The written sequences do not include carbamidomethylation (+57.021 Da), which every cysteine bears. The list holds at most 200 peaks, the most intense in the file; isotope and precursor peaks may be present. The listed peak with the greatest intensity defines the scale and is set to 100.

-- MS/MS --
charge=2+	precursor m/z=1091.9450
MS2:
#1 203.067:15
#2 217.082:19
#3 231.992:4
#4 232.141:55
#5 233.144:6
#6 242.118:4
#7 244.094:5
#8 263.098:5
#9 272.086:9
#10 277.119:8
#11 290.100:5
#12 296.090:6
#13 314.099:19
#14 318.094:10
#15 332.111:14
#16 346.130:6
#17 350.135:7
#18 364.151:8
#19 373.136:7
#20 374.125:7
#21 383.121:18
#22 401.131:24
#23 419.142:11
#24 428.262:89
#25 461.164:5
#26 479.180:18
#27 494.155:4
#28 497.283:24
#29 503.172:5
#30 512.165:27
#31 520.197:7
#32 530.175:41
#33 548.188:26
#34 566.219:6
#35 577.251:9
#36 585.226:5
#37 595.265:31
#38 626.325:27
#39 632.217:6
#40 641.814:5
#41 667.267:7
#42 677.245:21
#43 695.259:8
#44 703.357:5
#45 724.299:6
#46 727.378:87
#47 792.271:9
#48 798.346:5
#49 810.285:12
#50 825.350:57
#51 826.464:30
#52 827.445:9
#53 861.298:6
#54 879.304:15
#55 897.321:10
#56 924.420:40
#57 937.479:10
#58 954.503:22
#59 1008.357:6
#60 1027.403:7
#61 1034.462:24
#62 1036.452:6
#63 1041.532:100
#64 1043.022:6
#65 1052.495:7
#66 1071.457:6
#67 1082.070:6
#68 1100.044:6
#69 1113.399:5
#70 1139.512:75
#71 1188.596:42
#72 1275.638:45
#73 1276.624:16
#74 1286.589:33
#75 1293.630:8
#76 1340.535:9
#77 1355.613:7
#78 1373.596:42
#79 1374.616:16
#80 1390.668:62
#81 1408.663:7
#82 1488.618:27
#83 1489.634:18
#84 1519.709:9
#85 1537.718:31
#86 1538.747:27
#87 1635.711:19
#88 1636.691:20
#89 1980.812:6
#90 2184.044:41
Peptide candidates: {"ESDSEFDSFSQVTES[+79.9663]PVGR": 0.99}
Calculated mass: 2181.8740 Da | Precursor error: +0.7 ppm | Bond coverage: 16 of 18 | Source protein: PAN2-PAN3 deadenylation complex catalytic subunit PAN2 (PAN2, Q504Q3) | Protein positions: 460-478 | Precursor neutral mass: 2181.875 Da | Stretches of unproven order: P16-V17, G18-R19
Interpreted peaks:
  232.141 y2+
  428.262 y4+
  595.265 y5+
  724.299 y6+
  825.350 y7+
  924.420 y8+
  1052.495 y9+
  1139.512 y10+
  1286.589 y11+
  1373.596 y12+
  1488.618 y13+
  1635.711 y14+
  1027.403 y18++
  217.082 b2+
  332.111 b3+
  419.142 b4+
  548.188 b5+
  695.259 b6+
  810.285 b7+
  897.321 b8+
  497.283 y5-H3PO4+
  577.251 y5-H2O+
  626.325 y6-H3PO4+
  727.378 y7-H3PO4+
  954.503 y9-H3PO4+
  1034.462 y9-H2O+
  1041.532 y10-H3PO4+
  1188.596 y11-H3PO4+
  1275.638 y12-H3PO4+
  1355.613 y12-H2O+
  1390.668 y13-H3PO4+
  1537.718 y14-H3PO4+
  314.099 b3-H2O+
  401.131 b4-H2O+
  530.175 b5-H2O+
  677.245 b6-H2O+
  792.271 b7-H2O+
  879.304 b8-H2O+
  1113.399 b10-H2O+
  1340.535 b12-H2O+
  203.067 int SD
  272.086 int SDS-H2O
  277.119 int EF
  290.100 int SDS
  350.135 int FDS
  364.151 int SEF
  479.180 int DSEF
  233.144 y2+ 13C
  1489.634 y13+ 13C

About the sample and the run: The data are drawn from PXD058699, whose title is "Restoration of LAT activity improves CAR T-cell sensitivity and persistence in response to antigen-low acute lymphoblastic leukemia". The sample was prepared from Homo sapiens. Cleavage enzyme: trypsin. The instrument used was Q Exactive HF-X. Processing: isotope clusters collapsed and converted to charge 1; other peaks left as measured.